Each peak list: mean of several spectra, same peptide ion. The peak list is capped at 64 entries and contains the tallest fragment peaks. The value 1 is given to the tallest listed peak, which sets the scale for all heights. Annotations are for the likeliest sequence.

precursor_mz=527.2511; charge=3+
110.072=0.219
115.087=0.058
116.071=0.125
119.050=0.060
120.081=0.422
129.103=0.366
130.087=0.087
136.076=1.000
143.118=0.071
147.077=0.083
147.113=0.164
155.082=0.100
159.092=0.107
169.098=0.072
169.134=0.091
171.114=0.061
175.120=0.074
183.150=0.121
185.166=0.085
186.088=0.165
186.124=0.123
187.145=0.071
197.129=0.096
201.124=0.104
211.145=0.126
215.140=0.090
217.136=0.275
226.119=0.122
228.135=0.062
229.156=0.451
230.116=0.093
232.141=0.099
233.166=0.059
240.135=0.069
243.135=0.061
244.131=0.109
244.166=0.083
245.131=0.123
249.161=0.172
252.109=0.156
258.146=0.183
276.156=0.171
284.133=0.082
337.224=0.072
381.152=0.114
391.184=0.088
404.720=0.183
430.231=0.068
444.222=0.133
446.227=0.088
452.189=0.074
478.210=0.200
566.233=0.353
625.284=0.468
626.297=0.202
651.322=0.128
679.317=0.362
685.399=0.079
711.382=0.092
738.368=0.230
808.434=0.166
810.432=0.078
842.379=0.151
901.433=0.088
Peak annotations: imm. H 110.072, imm. F 120.081, y1-H2O 129.103, y1-NH3 130.087, imm. Y 136.076, GI-CO internal 143.118, y1 147.113, GI internal 171.114, AGG internal 186.088, GGI internal 228.135, b2 252.109, y2-H2O 258.146, y2 276.156, b3 381.152, y3 391.184, b4 452.189, y4 478.210, b6 566.233, y5 625.284, y5 13C 626.297, a7 651.322, b7 679.317, y6 738.368, b8 842.379, y7 901.433
First choice: NHEAGGIYLFSDEK (confidence 99%)
Modified residues: none
Calculated mass: 1578.7314 Da
Intensity explained: 56%
Bond coverage: 11 of 13

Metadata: The origin of the sample is Escherichia coli. Precursors were fragmented using HCD.